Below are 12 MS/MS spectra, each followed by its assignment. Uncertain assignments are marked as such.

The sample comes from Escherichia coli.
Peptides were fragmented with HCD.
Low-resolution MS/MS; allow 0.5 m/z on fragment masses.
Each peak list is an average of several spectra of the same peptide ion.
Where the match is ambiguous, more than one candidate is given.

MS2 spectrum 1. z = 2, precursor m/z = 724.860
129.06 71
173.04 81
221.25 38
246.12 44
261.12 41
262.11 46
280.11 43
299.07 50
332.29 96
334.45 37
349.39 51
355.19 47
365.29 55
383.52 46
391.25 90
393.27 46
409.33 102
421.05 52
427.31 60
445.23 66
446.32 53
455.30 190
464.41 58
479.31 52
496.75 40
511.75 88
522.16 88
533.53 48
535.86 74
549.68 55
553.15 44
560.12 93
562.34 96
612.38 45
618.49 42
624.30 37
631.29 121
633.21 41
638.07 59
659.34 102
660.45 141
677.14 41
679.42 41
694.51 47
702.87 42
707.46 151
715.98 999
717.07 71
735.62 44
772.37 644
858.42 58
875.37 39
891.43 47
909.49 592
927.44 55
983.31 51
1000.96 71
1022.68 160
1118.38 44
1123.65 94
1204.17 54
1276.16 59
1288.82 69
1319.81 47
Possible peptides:
1. EPVTIHPDDAQAR (confident, 99%)
Peak identities: y2 (246.12), b4-H2O (409.33), y4 (445.23), y8²⁺ (455.30), y9²⁺ (511.75), b5-H2O (522.16), y5 (560.12), y10²⁺ (562.34), b6-H2O (659.34), y12²⁺ (660.45), precursor-H2O²⁺ (715.98), y7 (772.37), y8-H2O (891.43), y8 (909.49), y9 (1022.68), y10 (1123.65), y12 (1319.81)

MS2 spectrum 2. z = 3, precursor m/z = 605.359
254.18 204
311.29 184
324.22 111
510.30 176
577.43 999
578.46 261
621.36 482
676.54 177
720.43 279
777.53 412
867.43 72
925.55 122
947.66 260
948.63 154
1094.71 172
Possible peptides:
1. LHQNQVFGLTVPL(+6)ITK (fairly confident, 90%)
Peak identities: b5²⁺ (311.29), b9-H2O²⁺ (510.30), y5 (577.43), y5 13C (578.46), b5 (621.36), y6 (676.54), b6 (720.43), y7 (777.53), b7 (867.43), y9 (947.66), y9 13C (948.63), y10 (1094.71)

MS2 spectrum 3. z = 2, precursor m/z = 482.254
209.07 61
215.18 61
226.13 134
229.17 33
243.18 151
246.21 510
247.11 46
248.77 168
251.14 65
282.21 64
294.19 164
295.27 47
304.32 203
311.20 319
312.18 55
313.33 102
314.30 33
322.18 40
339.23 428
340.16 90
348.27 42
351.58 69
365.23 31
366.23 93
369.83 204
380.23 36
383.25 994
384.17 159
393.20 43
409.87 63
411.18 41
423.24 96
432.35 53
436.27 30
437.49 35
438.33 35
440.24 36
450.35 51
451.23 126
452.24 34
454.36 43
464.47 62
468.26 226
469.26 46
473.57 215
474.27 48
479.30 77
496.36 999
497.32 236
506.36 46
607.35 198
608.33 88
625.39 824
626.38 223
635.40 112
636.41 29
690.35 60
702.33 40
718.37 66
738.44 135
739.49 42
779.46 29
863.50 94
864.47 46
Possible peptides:
1. Q(pyro)NLELHAR (confident, 99%)
Peak identities: b2-NH3 (209.07), b2 (226.13), y2-NH3 (229.17), y2 (246.21), y4²⁺ (248.77), y5-H2O²⁺ (304.32), a3 (311.20), y5²⁺ (313.33), b3-NH3 (322.18), b3 (339.23), y3-H2O (365.23), y3-NH3 (366.23), y6²⁺ (369.83), y3 (383.25), y3 13C (384.17), a4 (440.24), b4-NH3 (451.23), b4-NH3 13C (452.24), b4 (468.26), b4 13C (469.26), precursor-H2O²⁺ (473.57), y4-NH3 (479.30), y4 (496.36), y4 13C (497.32), y5-H2O (607.35), y5 (625.39), y5 13C (626.38), a6 (690.35), b6 (718.37), y6 (738.44), y6 13C (739.49)

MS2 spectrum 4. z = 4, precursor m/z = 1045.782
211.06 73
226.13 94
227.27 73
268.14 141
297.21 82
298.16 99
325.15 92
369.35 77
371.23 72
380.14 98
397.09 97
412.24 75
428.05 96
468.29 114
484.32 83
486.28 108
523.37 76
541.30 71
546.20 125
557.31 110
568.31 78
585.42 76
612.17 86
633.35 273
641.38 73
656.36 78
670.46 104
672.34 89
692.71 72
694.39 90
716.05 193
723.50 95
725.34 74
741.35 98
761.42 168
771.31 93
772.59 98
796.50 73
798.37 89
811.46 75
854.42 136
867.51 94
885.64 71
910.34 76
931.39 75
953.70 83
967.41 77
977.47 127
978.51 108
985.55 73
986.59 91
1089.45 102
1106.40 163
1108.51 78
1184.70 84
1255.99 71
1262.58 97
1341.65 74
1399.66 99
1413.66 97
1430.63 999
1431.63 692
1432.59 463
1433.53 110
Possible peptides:
1. ITALGDTVTIQALSGN(deam)GEALLALLDNALPAGVESEQSPNC(cam)R (leaning, 75%)
2. ITALGDTVTIQALSGNGEALLALLDN(deam)ALPAGVESEQSPNC(cam)R (doubtful, 10%)
Peak identities for the first candidate: b3-H2O (268.14), a4 (371.23), y4 (546.20), b11²⁺ (557.31), y5 (633.35), b7 (672.34), y13²⁺ (716.05), y6 (761.42), b8 (771.31), y14²⁺ (772.59), b9-H2O (854.42), y8 (977.47), b10 (985.55), y9-NH3 (1089.45), y9 (1106.40), b12 (1184.70), y11 (1262.58), y13-NH3 (1413.66), y13 (1430.63), y13 13C (1431.63)

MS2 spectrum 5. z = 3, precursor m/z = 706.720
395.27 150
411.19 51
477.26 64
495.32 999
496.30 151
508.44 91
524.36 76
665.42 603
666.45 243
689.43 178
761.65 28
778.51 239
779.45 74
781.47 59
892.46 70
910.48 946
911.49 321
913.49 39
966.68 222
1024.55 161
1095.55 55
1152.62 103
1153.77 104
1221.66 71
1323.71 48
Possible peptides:
1. IPALIESGELESTIGL(+6)PMNK (fairly confident, 90%)
Peak identities: b4 (395.27), b5 (508.44), y6 (665.42), y6 13C (666.45), y7 (778.51), y7 13C (779.45), b8 (781.47), b9-H2O (892.46), b9 (910.48), b9 13C (911.49), y9 (966.68), y10 (1095.55), b11 (1152.62), b12-H2O (1221.66)

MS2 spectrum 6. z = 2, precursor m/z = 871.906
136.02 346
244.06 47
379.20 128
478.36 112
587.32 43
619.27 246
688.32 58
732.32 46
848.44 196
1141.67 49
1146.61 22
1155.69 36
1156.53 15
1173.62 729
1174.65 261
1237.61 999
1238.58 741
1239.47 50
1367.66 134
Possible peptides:
1. GGYVEPEYVQAM(ox)LDR (tentative, 60%)
Peak identities: imm(Y) (136.02), a5 (478.36), y10²⁺ (619.27), y7 (848.44), y10 (1237.61), y10 13C (1238.58)

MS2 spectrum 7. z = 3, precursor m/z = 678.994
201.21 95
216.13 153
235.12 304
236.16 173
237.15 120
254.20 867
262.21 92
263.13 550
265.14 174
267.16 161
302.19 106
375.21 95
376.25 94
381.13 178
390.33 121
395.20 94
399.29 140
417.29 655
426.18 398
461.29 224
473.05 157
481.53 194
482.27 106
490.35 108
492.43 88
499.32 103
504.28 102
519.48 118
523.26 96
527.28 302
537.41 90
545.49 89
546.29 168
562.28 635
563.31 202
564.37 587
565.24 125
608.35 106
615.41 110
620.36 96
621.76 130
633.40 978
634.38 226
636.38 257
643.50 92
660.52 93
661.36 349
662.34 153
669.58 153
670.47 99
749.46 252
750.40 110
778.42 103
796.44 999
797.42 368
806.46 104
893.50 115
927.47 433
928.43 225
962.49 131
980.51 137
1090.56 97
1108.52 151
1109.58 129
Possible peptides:
1. AAN(deam)HQIIGSSQMYATAQSR (confident, 99%)
Peak identities: y2 (262.21), b7²⁺ (375.21), y3 (390.33), b4 (395.20), y4 (461.29), b5 (523.26), y5 (562.28), y5 13C (563.31), a6 (608.35), y11²⁺ or y6-H2O (615.41), b12²⁺ (620.36), y6 (633.40), y6 13C (634.38), b6 (636.38), b7 (749.46), b7 13C (750.40), y7-H2O or a8 (778.42), y7 (796.44), y7 13C (797.42), b8 (806.46), b9 (893.50), y8 (927.47), y8 13C (928.43), b10-H2O (962.49), b10 (980.51), b11-H2O (1090.56), b11 (1108.52), b11 13C (1109.58)

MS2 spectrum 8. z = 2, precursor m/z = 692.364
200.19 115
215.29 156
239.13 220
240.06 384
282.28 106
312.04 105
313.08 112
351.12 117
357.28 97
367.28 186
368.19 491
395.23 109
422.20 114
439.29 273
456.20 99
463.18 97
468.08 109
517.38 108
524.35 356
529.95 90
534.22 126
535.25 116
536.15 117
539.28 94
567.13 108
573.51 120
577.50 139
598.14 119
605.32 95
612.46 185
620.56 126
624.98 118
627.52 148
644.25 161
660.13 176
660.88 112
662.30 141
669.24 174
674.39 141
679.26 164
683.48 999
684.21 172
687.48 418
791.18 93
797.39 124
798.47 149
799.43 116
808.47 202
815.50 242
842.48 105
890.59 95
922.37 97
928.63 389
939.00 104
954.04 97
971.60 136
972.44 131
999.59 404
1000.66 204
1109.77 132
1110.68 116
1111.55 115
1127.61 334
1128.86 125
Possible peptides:
1. QQQALQYEL(+6)EK (confident, 99%)
Peak identities: b2-H2O (239.13), b2-NH3 (240.06), a3 (357.28), b3-H2O (367.28), b3-NH3 (368.19), y3 (395.23), b4-NH3 (439.29), b4 (456.20), y4 (524.35), precursor-H2O²⁺ (683.48), y5 (687.48), y6-NH3 (798.47), y6 (815.50), b7-H2O (842.48), y7 (928.63), b8-H2O (971.60), y8 (999.59), y8 13C (1000.66), y9 (1127.61)

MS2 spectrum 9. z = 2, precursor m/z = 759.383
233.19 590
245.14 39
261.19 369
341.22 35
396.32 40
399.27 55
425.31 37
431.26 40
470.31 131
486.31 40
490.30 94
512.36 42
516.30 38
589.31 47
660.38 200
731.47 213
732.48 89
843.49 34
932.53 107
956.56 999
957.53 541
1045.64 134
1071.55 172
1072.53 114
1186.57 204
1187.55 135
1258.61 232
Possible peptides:
1. FLADDPQAVADLSR (confident, 99%)
Peak identities: a2 (233.19), y2-NH3 (245.14), b2 (261.19), y4 (490.30), y6 (660.38), y7 (731.47), y7 13C (732.48), y9 (956.56), y10 (1071.55), y10 13C (1072.53), y11 (1186.57), y11 13C (1187.55)

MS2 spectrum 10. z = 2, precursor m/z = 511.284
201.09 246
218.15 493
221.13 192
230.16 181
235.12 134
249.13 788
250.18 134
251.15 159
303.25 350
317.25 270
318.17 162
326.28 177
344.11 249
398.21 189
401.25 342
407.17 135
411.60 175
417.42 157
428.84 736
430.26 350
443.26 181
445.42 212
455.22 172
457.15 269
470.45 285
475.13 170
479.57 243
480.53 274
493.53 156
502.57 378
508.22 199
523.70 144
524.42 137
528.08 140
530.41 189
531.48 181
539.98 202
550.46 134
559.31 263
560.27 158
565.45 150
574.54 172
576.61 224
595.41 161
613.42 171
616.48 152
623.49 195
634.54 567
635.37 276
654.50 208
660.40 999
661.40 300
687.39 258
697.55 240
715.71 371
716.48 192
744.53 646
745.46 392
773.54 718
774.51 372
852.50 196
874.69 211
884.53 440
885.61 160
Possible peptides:
1. M(ox)TLTEIVAK (confident, 99%)
Peak identities: y2-NH3 (201.09), y2 (218.15), a2 (221.13), b2 (249.13), y3 (317.25), b3-H2O (344.11), y4 (430.26), precursor-H2O²⁺ (502.57), y5 (559.31), y6 (660.40), y6 13C (661.40), b6-H2O (687.39), y7 (773.54), y7 13C (774.51)

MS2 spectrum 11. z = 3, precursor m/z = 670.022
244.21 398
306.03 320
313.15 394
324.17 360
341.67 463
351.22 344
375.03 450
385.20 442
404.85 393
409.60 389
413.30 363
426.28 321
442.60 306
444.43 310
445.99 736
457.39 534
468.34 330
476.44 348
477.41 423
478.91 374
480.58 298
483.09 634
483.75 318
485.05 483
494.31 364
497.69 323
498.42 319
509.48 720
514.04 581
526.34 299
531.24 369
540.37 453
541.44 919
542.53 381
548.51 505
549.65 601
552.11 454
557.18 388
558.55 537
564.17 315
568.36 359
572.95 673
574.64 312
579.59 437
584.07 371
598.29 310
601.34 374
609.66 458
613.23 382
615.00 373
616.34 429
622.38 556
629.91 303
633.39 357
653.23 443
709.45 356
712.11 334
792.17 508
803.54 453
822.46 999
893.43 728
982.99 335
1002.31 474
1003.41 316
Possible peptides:
1. FADVAC(cam)AGPLLAAEL(+6)DALGK (fairly confident, 90%)
Peak identities: a3 (306.03), b11²⁺ (558.55), y6 (622.38), b8 (792.17), y8 (822.46), y9 (893.43), b10 (1002.31), b10 13C (1003.41)

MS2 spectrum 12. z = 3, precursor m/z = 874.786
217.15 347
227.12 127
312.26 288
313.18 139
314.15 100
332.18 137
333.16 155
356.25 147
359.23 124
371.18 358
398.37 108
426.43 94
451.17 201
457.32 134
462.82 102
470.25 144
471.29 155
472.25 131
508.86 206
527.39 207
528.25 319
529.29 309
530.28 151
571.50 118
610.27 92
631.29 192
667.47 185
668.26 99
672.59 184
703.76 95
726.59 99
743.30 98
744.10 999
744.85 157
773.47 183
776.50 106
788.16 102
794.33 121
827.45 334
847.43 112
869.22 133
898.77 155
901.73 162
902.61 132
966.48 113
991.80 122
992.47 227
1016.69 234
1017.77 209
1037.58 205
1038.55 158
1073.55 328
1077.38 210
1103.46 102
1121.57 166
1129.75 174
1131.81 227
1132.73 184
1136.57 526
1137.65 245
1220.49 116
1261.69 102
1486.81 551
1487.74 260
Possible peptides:
1. Q(pyro)MQVGGKDPLVPEEN(deam)DKTTVIALR (confident, 99%)
Peak identities: y3 (359.23), b3 (371.18), b9²⁺ (462.82), b4 (470.25), y9²⁺ (508.86), b5 (527.39), y5 (571.50), y6 (672.59), y13²⁺ (744.10), y7 (773.47), b8 (827.45), y16²⁺ (898.77), y8 (901.73), y9 (1016.69), b10 (1037.58), b10 13C (1038.55), y20²⁺ (1077.38), y10 (1131.81), b11 (1136.57), b11 13C (1137.65), y13 (1486.81), y13 13C (1487.74)